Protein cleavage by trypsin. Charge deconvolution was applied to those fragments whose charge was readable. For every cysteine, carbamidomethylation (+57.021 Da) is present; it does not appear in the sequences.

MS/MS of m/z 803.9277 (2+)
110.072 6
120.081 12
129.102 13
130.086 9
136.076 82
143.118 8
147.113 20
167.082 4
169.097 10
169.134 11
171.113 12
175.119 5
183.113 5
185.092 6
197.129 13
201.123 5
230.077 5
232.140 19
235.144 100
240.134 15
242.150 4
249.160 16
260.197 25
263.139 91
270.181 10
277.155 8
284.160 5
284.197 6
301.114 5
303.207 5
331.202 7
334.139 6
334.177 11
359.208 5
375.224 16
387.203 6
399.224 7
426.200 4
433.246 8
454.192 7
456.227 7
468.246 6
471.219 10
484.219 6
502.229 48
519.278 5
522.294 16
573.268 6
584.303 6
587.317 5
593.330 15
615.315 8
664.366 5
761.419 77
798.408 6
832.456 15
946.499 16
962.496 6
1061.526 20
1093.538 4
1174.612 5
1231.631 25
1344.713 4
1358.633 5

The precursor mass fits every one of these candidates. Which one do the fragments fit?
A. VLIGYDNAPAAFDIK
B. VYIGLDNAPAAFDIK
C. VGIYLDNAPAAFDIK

Option B: VYIGLDNAPAAFDIK. Compare the matched b and y ions: 10 for A, 15 for B and 13 for C.

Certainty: 0.99
Matched peaks: y1+ = 147.11; y2+ = 260.20; y3+ = 375.22; y4+ = 522.29; y5+ = 593.33; y6+ = 664.37; y7+ = 761.42; y8+ = 832.46; y9+ = 946.50; y10+ = 1061.53; y11+ = 1174.61; y12+ = 1231.63; y13+ = 1344.71; b2+ = 263.14; b4+ = 433.25; y1-H2O+ = 129.10; y1-NH3+ = 130.09; a2+ = 235.14; int. IG-CO = 143.12; int. AP = 169.10; int. IG = 171.11; int. DN = 230.08; int. APA = 240.13; int. YI-CO = 249.16; int. YI = 277.16; int. IGL = 284.20; int. DNA = 301.11; int. AFD = 334.14; int. YIG = 334.18; int. PAAF = 387.20; int. IGLD = 399.22; int. PAAFD = 502.23; int. PAAFDI = 615.32; F immonium = 120.08; Y immonium = 136.08